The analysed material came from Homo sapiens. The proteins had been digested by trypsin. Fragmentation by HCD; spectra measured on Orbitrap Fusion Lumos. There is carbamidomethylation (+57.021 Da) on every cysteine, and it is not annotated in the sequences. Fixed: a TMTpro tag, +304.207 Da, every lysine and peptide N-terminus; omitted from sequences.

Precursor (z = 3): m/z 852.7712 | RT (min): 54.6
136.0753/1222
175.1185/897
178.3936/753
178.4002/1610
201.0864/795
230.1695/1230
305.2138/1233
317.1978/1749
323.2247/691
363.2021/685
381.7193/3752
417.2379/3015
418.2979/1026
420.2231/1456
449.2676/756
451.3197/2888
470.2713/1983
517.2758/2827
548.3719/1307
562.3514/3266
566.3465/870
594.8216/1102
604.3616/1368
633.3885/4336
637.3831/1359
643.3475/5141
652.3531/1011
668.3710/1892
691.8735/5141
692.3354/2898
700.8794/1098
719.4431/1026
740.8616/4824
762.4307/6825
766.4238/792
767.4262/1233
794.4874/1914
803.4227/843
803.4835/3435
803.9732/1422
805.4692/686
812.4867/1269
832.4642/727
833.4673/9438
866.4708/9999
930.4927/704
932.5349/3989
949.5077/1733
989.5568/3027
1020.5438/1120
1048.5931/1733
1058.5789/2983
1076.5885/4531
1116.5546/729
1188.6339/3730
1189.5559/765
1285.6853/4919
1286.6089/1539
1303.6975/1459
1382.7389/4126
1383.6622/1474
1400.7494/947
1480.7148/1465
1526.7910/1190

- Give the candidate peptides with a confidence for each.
  GSLAEAVGSPPPAAT(ph)PTPTPPTR
Confidence: 0.98

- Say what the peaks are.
  175.1185 [y1+]; 201.0864 [internal AE]; 305.2138 [intact tag]; 363.2021 [internal PPPA]; 449.2676 [b2+]; 470.2713 [y4+]; 562.3514 [b3+]; 594.8216 [y12-H3PO4++]; 633.3885 [b4+]; 643.3475 [y13-H3PO4++]; 668.3710 [y6+]; 691.8735 [y14-H3PO4++]; 692.3354 [y13++]; 740.8616 [y14++]; 762.4307 [b5+]; 805.4692 [a6+]; 833.4673 [b6+]; 866.4708 [y8+]; 932.5349 [b7+]; 949.5077 [y9-H3PO4+]; 989.5568 [b8+]; 1020.5438 [y10-H3PO4+]; 1048.5931 [a9+]; 1058.5789 [b9-H2O+]; 1076.5885 [b9+]; 1188.6339 [y12-H3PO4+]; 1189.5559 [y11+]; 1285.6853 [y13-H3PO4+]; 1286.6089 [y12+]; 1382.7389 [y14-H3PO4+]; 1383.6622 [y13+]; 1480.7148 [y14+]; 1526.7910 [y16-H3PO4+]
Another precursor seems to contribute: LADYNGDDGNVGEYEADK (3+), giving 451.3197 [y1+]; 566.3465 [y2+]; 604.3616 [b3+]; 637.3831 [y3+]; 766.4238 [y4+]; 767.4262 [b4+]